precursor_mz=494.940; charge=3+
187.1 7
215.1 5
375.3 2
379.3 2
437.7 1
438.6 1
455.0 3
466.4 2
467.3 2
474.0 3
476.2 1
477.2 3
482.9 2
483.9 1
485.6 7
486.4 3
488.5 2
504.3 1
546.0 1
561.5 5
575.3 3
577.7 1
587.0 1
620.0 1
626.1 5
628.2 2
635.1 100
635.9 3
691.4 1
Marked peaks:
mz,ion
575.3,y5
561.5,y9 2+
635.1,y10 2+ +F
215.1,b2 +TL
455.0,b7 2+
187.1,a2
Candidates:
- TLFNRFESISLR (confidence 99%)
Chemical formula: C67H107N19O19 | Theoretical neutral mass: 1481.7991 Da | Bond coverage: 3 of 11 | Measured neutral mass: 1481.798 Da

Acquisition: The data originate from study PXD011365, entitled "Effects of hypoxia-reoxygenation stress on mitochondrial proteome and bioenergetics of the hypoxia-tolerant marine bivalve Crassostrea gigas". The sample material stems from Magallana gigas. The sample: material: gill mitochondria; extract: phosphoprotein-enriched mitochondrial proteins. Digestion of the proteins employed trypsin. Low-resolution MS/MS; allow 0.5 m/z on fragment masses.